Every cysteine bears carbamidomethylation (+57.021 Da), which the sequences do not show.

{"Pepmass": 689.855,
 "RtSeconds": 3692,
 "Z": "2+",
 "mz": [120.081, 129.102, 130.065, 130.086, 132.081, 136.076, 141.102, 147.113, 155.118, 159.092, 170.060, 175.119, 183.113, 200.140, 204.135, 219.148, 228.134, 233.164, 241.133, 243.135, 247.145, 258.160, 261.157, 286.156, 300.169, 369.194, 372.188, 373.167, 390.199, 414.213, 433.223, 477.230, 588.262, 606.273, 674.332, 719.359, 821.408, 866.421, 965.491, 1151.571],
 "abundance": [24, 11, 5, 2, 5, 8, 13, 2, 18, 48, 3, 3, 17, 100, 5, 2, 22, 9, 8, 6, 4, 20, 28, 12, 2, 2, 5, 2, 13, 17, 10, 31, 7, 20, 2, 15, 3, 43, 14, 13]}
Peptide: NIWVFIESEGGK (confidence 0.99)
Formula: C64H95N15O19 | Theoretical neutral mass: 1377.6929 Da | Measured neutral mass: 1377.695 Da
What each peak is: 120.081 -> imm. F, 129.102 -> y(1)-H2O, 130.086 -> y(1)-NH3, 147.113 -> y(1), 159.092 -> imm. W, 200.140 -> a(2), 204.135 -> y(2), 219.148 -> internal VF-CO, 228.134 -> b(2), 243.135 -> internal IE, 247.145 -> internal VF, 258.160 -> internal WV-CO, 261.157 -> y(3), 286.156 -> internal WV, 300.169 -> internal IW, 372.188 -> y(4)-H2O, 373.167 -> y(4)-NH3, 390.199 -> y(4), 414.213 -> b(3), 433.223 -> internal WVF, 477.230 -> y(5), 588.262 -> y(6)-H2O, 606.273 -> y(6), 719.359 -> y(7), 866.421 -> y(8), 965.491 -> y(9), 1151.571 -> y(10)

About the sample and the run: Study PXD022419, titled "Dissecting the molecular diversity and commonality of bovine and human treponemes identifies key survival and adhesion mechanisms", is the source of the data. Experimental condition: organism: Treponema pedis; material: cell pellet. The proteins underwent trypsin digestion. Instrument | Q Exactive.